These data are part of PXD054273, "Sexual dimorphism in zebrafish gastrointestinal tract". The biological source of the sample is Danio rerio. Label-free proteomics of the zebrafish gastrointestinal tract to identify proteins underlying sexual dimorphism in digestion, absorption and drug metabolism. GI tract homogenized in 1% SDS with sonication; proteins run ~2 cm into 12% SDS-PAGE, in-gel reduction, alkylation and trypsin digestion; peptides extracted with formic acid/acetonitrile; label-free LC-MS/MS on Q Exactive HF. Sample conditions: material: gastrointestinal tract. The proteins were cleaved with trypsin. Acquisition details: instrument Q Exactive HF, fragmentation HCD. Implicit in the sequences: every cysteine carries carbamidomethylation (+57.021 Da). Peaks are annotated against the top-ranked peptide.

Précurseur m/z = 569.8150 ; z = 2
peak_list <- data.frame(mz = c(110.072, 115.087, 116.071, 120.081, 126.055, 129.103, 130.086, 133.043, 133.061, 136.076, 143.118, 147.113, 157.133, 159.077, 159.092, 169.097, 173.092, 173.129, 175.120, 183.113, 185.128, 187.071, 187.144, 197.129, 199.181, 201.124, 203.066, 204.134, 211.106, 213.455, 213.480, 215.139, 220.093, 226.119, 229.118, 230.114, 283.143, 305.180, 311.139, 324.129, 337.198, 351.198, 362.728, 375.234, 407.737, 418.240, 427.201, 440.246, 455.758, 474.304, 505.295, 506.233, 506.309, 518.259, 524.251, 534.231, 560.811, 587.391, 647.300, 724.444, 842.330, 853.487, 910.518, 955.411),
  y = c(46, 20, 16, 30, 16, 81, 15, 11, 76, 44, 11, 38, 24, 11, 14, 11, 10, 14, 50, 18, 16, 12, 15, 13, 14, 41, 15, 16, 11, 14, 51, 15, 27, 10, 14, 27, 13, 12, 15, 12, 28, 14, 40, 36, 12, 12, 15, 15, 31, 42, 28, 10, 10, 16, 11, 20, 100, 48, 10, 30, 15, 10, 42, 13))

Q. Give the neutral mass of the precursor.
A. It is 1137.615 Da, since (m/z − 1.00728) × 2 gives that value.

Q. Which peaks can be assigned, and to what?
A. y1+ (175.120) | y3+ (375.234) | y4+ (474.304) | y5+ (587.391) | y6+ (724.444) | y6++ (362.728) | y7+ (853.487) | y8+ (910.518) | y8++ (455.758) | y9++ (505.295) | b2+ (229.118) | y7-H2O++ (418.240) | b2-H2O+ (211.106) | b5-H2O+ (534.231) | a2+ (201.124) | prec-H2O++ (560.811) | int. GEH (324.129) | immonium H (110.072)

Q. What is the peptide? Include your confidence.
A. EVGEHLVSIR, 0.99

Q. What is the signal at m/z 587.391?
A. The identity of the m/z 587.391 peak is y5+: the last 5 residues (LVSIR), charge 1+.

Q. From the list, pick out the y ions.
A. y1, y3, y4, y5, y6, y7, y8 and y9.